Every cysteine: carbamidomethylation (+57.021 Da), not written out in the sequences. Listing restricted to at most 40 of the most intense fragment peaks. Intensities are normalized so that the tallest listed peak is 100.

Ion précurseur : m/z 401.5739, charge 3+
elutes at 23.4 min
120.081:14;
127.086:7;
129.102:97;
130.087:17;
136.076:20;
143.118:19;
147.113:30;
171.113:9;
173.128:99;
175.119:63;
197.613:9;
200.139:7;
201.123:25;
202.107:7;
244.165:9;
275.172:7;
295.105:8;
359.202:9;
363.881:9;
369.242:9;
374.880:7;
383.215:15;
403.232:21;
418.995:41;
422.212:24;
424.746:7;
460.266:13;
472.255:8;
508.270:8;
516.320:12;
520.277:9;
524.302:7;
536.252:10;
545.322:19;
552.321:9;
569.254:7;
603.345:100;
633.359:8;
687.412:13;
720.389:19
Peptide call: LGLAKSIHHAR (99%)
Calculated monoisotopic mass: 1201.7044 Da | Cleavages seen: 9 of 10 | Organism: Homo sapiens | Measured neutral mass: 1201.700 Da | Stretches of unproven order: H9-A10
Annotated peaks: y1 = 175.119; y6 = 720.389; a2 = 143.118; y10++ = 545.322; y3 = 383.215; y8++ = 460.266; y10+++ = 363.881; y4 = 520.277; b2 = 171.113; y5 = 633.359; y7++ = 424.746

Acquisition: The biological source of the sample is Homo sapiens. Click to biotin-azide, streptavidin enrichment, on-bead trypsin digestion, TMT10 labeling, high-pH fractionation, nanoLC on Orbitrap Fusion Lumos with MS3 quantification. The digest was prepared with trypsin. Spectra were recorded on Orbitrap Fusion Lumos using HCD fragmentation.